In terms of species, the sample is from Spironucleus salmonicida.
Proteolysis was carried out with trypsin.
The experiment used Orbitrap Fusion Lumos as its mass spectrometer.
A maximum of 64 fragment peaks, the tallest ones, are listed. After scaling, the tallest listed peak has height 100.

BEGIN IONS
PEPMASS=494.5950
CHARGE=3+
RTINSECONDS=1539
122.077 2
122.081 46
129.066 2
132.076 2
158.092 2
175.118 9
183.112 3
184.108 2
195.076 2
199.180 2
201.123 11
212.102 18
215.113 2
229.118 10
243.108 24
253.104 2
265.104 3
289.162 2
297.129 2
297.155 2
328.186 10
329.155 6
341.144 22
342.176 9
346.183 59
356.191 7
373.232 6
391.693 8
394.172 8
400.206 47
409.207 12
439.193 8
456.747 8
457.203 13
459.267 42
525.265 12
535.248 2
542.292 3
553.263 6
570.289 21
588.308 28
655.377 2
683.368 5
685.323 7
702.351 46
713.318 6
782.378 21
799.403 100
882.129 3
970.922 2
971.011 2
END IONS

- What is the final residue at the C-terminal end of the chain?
  It is arginine (R).

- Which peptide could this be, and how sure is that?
  GGQVDIIPNEIGNR
Match confidence: high, 99%

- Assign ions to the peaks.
  - 158.092: y1-NH3
- 175.118: y1
- 184.108: int. PN-CO
- 201.123: int. DI-CO
- 212.102: int. PN
- 215.113: a3
- 229.118: int. DI
- 243.108: b3
- 289.162: y2
- 328.186: int. VDI
- 329.155: y3-NH3
- 341.144: int. PNE
- 342.176: b4
- 346.183: y3
- 391.693: y7-NH3++
- 400.206: y7++
- 439.193: b5-H2O
- 456.747: y8++
- 457.203: b5
- 459.267: y4
- 542.292: a6
- 553.263: b6-NH3
- 570.289: b6
- 588.308: y5
- 655.377: a7
- 683.368: b7
- 685.323: y6-NH3
- 702.351: y6
- 782.378: y7-NH3
- 799.403: y7